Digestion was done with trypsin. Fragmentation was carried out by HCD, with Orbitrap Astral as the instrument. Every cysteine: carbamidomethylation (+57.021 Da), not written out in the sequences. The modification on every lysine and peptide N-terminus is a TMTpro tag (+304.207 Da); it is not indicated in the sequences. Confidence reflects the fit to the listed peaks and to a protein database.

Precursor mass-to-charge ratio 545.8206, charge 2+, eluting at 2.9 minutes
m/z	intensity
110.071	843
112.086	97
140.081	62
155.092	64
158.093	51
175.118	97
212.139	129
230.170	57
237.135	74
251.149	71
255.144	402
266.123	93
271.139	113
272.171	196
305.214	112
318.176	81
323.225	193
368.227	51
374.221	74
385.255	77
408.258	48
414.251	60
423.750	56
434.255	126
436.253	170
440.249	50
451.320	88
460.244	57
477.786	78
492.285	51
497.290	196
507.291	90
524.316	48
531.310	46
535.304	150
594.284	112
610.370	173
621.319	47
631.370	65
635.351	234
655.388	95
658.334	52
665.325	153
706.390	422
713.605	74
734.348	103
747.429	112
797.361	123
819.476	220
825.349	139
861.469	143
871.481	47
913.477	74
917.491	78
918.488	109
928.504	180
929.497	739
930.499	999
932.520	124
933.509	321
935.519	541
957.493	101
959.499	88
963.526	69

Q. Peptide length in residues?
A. A total of 7 residues.

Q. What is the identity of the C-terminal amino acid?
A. That is arginine (R).

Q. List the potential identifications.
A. MAQALPR, probability 99%

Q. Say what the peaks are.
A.
b4	706.390
y2-NH3	255.144
b3	635.351
b5	819.476
y2	272.171
b1	436.253
AQA internal	271.139
tag ion	305.214
immonium R-NH3	112.086
y1	175.118
y6	655.388
b2	507.291
y3	385.255
y1-NH3	158.093
y3-NH3	368.227
a1	408.258

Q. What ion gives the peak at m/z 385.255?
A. Peak m/z 385.255 -> y3: the last 3 residues (LPR), charge 1+.

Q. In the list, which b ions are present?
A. b1, b2, b3, b4 and b5.

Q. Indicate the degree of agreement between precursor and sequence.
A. From the calculated m/z, 545.8217, an error of -2.1 ppm follows.

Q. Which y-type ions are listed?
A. y1, y2, y3 and y6.